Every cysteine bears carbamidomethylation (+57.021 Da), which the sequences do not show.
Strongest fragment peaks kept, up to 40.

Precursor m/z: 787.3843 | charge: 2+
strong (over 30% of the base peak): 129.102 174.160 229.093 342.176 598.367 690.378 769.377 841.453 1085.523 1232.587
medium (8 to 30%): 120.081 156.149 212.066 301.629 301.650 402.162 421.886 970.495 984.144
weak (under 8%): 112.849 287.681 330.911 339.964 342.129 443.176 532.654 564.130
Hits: {"NNIFDENEPNVRI": "almost certain, 99%"}
Precursor mass error: +0.5 ppm
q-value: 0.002
Measured neutral mass: 1572.754 Da
Termini: one end was not made by the enzyme
Peak identities:
598.367	y5
841.453	y7
970.495	y8
1085.523	y9
1232.587	y10
229.093	b2
342.176	b3
212.066	b2-NH3
120.081	F immonium

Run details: The sample originates from Xenopus laevis. Conditions of this sample: material: calvaria bone (frontoparietal); time: stage NF60 (metamorphic tadpole). Proteins were proteolysed with trypsin. Instrument used: Q Exactive HF-X. The software merged each recognised isotope cluster into one peak at charge 1.